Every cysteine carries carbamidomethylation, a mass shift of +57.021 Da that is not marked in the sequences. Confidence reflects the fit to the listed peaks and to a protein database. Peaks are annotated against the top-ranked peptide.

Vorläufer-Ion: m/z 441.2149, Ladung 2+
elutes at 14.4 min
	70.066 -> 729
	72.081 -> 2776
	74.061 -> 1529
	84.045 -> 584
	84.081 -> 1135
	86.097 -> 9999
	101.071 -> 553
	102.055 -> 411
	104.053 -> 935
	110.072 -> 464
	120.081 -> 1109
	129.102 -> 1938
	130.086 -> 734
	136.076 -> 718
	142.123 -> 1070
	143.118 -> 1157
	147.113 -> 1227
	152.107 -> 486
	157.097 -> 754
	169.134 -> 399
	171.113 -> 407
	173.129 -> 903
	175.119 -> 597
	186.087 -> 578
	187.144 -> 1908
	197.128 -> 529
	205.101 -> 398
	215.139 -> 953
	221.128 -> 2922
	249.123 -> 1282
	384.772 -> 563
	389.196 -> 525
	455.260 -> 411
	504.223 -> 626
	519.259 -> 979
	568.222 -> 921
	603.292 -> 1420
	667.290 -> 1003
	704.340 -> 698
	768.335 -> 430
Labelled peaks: 86.097 L/I immonium; 72.081 V immonium; 187.144 a2+; 74.061 T immonium; 603.292 y5-CH4SO+; 667.290 y5+; 215.139 b2+; 104.053 M immonium; 568.222 y4+; 704.340 y6-CH4SO+; 504.223 y4-CH4SO+; 175.119 y1+; 197.128 b2-H2O+; 389.196 y3-CH4SO+; 768.335 y6+
Leading candidate: LTVDM[Oxidation]MR
Assignment confidence: tentative, 55%
Next best: LTVDMM[Oxidation]R [tentative, 45%]
These differ only in where the modification sits.
Protein: TATA-box-binding protein (tbp, O27664); Position in protein: 79-85; Precursor neutral mass: 880.415 Da

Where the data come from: Sample details: organism: SEM1b microbial consortium (Ruminiclostridium thermocellum, Coprothermobacter proteolyticus, Methanothermobacter thermautotrophicus and others); material: cells from culture; medium: spruce cellulose medium; time: 13 h. Peptides were generated by digestion with trypsin. The peptide ions were fragmented by HCD; the mass spectrometer was Q Exactive.